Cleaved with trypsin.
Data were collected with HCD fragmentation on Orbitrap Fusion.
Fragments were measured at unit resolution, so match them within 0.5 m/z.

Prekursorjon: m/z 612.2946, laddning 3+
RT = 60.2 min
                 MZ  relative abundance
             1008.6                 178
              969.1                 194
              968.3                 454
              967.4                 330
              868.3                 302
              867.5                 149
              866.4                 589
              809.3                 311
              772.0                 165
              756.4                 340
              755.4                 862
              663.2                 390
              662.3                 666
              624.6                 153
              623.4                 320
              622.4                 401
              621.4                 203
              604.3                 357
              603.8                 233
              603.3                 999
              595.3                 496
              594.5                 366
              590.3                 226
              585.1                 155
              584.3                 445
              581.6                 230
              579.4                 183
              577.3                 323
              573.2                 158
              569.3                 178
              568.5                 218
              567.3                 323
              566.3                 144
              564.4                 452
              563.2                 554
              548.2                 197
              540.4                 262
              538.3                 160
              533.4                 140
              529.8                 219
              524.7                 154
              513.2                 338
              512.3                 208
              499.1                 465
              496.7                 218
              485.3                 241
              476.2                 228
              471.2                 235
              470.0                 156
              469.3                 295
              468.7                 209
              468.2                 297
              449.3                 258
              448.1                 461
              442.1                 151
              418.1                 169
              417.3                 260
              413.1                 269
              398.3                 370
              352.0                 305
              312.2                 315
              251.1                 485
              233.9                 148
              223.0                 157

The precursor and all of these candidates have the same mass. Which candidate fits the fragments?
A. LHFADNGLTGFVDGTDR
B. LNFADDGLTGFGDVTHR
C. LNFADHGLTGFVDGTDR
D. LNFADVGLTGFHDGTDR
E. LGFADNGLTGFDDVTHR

Selected: A, LHFADNGLTGFVDGTDR. Number of matched b and y ions: 16 for A, 3 for B, 12 for C, 2 for D and 4 for E.

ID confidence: 99%
Peak assignments: 251.1 [b2], 398.3 [b3], 448.1 [y4], 485.3 [b9^2], 563.2 [y5], 566.3 [b5-H2O], 584.3 [b5], 662.3 [y6], 755.4 [b7], 756.4 [b7 iso1], 809.3 [y7], 866.4 [y8], 867.5 [y8 iso1], 868.3 [b8], 967.4 [y9]